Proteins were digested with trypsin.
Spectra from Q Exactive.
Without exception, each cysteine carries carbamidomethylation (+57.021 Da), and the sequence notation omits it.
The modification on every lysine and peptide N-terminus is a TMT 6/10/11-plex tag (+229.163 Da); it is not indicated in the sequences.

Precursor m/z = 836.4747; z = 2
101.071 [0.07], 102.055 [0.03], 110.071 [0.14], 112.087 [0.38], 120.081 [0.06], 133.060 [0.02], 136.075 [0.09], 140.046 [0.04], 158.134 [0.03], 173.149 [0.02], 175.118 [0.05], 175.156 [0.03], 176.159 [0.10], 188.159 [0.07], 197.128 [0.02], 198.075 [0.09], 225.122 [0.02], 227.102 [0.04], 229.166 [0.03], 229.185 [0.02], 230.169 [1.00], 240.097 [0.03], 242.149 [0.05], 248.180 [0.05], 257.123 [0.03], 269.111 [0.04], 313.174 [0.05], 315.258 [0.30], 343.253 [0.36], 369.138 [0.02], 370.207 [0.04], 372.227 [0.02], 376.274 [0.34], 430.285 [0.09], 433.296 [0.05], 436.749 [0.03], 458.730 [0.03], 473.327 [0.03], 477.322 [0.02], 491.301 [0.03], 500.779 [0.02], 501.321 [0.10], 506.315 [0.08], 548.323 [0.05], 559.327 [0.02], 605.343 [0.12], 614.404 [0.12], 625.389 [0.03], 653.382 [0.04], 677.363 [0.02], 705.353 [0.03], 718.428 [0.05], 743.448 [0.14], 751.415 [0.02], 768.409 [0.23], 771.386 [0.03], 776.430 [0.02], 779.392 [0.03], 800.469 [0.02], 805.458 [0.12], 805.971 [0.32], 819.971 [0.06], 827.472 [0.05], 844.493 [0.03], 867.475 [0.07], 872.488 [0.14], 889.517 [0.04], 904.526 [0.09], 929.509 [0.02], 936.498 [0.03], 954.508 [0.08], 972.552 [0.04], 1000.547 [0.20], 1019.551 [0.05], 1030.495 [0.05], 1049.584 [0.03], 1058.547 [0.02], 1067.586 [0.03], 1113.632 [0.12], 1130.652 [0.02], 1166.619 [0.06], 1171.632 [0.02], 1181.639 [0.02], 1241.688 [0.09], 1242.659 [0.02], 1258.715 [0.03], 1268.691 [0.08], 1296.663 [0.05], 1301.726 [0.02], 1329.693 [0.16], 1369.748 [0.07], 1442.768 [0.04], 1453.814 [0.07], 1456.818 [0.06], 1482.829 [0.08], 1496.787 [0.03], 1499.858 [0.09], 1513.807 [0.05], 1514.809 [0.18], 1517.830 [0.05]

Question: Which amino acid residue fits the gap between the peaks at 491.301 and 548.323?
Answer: The step is 57.022; glycine (G) has residue mass 57.021 and matches it.

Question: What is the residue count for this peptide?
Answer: It has 11 residues.

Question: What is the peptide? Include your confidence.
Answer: IYFDVSIGGDK
Est. probability: 0.99

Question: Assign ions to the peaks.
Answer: 230.169 [cleaved tag] | 343.253 [b1] | 376.274 [y1] | 315.258 [a1] | 768.409 [b4] | 1329.693 [y10] | 605.343 [y4] | 805.458 [y6] | 904.526 [y7] | 136.075 [immonium Y] | 506.315 [b2] | 954.508 [b6] | 867.475 [b5] | 1166.619 [y9] | 120.081 [immonium F] | 718.428 [y5] | 1296.663 [b10] | 1019.551 [y8] | 548.323 [y3] | 653.382 [b3] | 936.498 [b6-H2O] | 1049.584 [b7-H2O] | 1067.586 [b7] | 625.389 [a3] | 491.301 [y2] | 1181.639 [b9]

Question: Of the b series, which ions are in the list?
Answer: b1, b2, b3, b4, b5, b6, b7, b9 and b10.

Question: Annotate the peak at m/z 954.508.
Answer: mz=954.508; ion=b6; description=the first 6 residues (IYFDVS), charge 1+